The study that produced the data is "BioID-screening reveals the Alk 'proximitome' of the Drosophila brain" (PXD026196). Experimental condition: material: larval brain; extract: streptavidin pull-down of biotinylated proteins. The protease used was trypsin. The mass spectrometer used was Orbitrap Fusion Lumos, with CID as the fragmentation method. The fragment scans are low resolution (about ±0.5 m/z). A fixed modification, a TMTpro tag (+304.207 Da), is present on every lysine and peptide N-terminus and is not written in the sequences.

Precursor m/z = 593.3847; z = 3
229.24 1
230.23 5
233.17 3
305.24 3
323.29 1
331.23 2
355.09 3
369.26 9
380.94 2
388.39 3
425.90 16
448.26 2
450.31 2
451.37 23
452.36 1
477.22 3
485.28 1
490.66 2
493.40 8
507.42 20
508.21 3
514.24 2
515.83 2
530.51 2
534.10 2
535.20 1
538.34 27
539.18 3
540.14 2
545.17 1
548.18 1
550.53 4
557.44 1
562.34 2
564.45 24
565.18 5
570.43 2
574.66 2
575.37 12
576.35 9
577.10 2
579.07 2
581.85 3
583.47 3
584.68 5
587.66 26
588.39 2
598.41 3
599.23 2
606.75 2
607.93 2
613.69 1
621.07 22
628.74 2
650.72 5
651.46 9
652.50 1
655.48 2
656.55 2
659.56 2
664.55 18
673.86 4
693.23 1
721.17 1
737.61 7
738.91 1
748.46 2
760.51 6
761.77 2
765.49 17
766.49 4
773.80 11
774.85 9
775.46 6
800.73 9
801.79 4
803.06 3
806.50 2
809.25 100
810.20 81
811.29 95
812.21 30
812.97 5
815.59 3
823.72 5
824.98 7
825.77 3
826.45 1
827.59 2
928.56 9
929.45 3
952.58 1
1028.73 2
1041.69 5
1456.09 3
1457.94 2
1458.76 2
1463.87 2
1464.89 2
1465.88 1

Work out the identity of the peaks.
451.37 = y1 +K, 538.34 = y2 +S, 651.46 = y3 +L, 765.49 = y4 +N, 928.56 = y5 +Y, 1041.69 = y6 +L, 737.61 = b1 +K, 369.26 = b1²⁺, 425.90 = b2²⁺ +L, 507.42 = b3²⁺ +Y, 564.45 = b4²⁺ +N, 621.07 = b5²⁺ +L, 664.55 = b6²⁺ +S, 655.48 = b6-H2O²⁺, 587.66 = precursor-H2O³⁺, 452.36 = y1 isotope, 539.18 = y2 isotope, 652.50 = y3 isotope, 766.49 = y4 isotope, 929.45 = y5 isotope

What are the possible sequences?
KLYNLSK, 99%